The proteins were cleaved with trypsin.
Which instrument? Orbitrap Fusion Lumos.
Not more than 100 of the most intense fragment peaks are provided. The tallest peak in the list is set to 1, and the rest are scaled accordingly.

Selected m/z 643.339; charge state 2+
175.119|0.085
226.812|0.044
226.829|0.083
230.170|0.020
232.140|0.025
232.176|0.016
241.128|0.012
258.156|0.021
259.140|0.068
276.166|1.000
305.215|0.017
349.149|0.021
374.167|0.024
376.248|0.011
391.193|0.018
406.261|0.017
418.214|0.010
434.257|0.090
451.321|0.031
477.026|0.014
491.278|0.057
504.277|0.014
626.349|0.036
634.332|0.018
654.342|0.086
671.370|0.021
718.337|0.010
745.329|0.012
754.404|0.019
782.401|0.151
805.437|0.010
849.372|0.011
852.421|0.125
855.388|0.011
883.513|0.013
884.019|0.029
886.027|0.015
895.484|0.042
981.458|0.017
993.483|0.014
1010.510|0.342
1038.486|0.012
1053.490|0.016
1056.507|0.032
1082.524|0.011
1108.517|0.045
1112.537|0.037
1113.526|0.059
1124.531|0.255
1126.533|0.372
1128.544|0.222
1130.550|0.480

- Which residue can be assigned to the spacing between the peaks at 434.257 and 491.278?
  The two peaks differ by 57.021; this matches glycine (G), residue mass 57.021.

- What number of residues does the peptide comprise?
  8 residues in total.

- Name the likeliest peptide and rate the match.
  (tmtpro)-EGYQLDTR
Estimated confidence: very high
Alternatives: none in contention

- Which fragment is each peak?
  175.119 y_1 | 276.166 y_2 | 391.193 y_3 | 504.277 y_4 | 852.421 y_7 | 434.257 b_1 | 491.278 b_2 | 654.342 b_3 | 782.401 b_4 | 895.484 b_5 | 1010.510 b_6 | 258.156 y_2-H2O | 259.140 y_2-NH3 | 374.167 y_3-NH3 | 993.483 b_6-NH3 | 406.261 a_1 | 626.349 a_3 | 754.404 a_4 | 634.332 parent-H2O²⁺ | 349.149 int(GYQ) | 305.215 whole tag